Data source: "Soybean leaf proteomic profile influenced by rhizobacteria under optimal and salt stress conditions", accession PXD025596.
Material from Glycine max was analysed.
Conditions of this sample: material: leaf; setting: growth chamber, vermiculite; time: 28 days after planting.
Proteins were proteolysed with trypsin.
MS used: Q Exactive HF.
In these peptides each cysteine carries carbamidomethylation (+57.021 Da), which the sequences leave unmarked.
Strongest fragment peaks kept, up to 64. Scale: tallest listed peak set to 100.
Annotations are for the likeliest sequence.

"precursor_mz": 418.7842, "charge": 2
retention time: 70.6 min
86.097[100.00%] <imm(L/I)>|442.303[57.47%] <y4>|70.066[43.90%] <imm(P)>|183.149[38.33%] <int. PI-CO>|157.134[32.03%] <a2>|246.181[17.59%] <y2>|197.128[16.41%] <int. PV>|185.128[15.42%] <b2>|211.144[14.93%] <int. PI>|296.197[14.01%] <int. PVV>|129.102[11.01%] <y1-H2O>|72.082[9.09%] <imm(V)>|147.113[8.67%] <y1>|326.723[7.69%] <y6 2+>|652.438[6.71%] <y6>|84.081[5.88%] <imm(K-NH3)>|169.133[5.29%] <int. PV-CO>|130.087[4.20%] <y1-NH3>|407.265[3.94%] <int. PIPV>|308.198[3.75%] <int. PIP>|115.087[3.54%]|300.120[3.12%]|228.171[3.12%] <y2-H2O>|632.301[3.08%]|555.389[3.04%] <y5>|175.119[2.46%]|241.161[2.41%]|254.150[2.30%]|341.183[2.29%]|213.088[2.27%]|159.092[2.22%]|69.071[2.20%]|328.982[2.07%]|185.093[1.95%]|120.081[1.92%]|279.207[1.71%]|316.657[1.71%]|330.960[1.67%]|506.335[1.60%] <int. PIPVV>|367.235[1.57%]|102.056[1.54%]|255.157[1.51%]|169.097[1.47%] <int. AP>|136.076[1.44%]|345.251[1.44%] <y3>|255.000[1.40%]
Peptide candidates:
* IAPIPVVK: high, 99%
Theoretical neutral mass: 835.5531 Da
Intensity explained: 91%
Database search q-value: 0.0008
Measured neutral mass: 835.554 Da
Order taken from the database: I1-A2